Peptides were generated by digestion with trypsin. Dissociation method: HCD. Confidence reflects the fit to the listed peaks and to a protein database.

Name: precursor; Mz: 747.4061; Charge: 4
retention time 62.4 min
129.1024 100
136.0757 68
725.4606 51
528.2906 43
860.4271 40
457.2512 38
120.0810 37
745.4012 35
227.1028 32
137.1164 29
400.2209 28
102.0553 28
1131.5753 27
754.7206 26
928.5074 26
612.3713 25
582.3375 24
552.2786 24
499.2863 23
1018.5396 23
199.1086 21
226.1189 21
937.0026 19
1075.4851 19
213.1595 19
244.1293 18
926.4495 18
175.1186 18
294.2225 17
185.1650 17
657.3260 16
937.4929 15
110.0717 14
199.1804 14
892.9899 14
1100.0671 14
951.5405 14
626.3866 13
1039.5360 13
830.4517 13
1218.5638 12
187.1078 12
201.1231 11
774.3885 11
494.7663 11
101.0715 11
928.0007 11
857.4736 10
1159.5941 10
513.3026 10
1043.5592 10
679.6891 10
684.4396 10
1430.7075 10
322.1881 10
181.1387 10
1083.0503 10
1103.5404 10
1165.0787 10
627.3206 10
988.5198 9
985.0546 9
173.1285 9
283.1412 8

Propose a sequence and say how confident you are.
VGDKVLLPEYGGTKVVLDDKDYFLFR
Estimated confidence: confident, 99%
Other contenders: n/a

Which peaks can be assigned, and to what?
175.1186 is y1+, 322.1881 is y2+, 582.3375 is y4+, 745.4012 is y5+, 860.4271 is y6+, 988.5198 is y7+, 494.7663 is y7++, 1103.5404 is y8+, 552.2786 is y8++, 1218.5638 is y9+, 1430.7075 is y11+, 937.0026 is y16++, 1018.5396 is y17++, 1083.0503 is y18++, 1131.5753 is y19++, 754.7206 is y19+++, 400.2209 is b4+, 499.2863 is b5+, 612.3713 is b6+, 725.4606 is b7+, 951.5405 is b9+, 657.3260 is y10-H2O++, 928.0007 is y16-H2O++, 129.1024 is a2+, 244.1293 is a3+, 185.1650 is VL-CO internal, 199.1086 is PE-CO internal, 213.1595 is VL internal, 227.1028 is PE internal, 102.0553 is imm. E, 120.0810 is imm. F, 136.0757 is imm. Y